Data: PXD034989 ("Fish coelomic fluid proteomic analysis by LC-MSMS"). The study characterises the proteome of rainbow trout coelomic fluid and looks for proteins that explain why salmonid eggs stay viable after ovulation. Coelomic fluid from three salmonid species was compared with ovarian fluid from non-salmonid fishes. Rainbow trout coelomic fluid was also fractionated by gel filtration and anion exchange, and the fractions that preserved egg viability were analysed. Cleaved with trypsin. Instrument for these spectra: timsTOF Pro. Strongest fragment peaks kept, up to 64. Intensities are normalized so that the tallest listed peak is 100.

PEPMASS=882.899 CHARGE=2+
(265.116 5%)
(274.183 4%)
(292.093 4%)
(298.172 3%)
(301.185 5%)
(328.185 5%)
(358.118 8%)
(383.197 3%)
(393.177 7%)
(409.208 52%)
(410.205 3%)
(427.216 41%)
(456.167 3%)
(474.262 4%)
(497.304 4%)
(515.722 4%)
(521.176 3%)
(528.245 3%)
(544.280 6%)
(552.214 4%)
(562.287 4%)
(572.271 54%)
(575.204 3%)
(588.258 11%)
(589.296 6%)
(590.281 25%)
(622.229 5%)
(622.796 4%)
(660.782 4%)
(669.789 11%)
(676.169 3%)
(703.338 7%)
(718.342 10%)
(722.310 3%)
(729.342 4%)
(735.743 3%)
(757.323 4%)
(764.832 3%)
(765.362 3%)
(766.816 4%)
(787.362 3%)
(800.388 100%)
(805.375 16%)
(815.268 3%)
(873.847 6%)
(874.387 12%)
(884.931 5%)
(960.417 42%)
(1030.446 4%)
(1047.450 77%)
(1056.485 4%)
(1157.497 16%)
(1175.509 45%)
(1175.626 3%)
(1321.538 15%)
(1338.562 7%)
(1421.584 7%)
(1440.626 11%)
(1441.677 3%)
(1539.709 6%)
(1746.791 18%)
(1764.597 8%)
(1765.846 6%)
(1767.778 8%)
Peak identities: y2 = 274.183 | y4 = 474.262 | y5 = 589.296 | y6 = 703.338 | y7 = 800.388 | y8 = 960.417 | y9 = 1047.450 | y10 = 1175.509 | y10++ = 588.258 | y11 = 1338.562 | y11++ = 669.789 | b4 = 427.216 | b5 = 590.281 | b6 = 718.342 | b7 = 805.375 | y9-NH3++ = 515.722 | y10-H2O = 1157.497 | y11-NH3 = 1321.538 | y11-H2O++ = 660.782 | y12-H2O = 1421.584 | b4-H2O = 409.208 | b5-H2O = 572.271 | b7-H2O = 787.362 | a3 = 298.172 | a5 = 562.287 | parent-NH3++ = 874.387 | int. TY = 265.116 | int. TYQ = 393.177
Best candidate: [Gln->pyro-Glu]-QTITYQSC[Carbamidomethyl]PNDEAVR 99%
Formula: C73H113N21O28S
Matched intensity: 77%
Cleavages seen: 9 of 14
Measured neutral mass: 1763.783 Da
Residues the ladder does not order: Q1-T4, E12-A13, V14-R15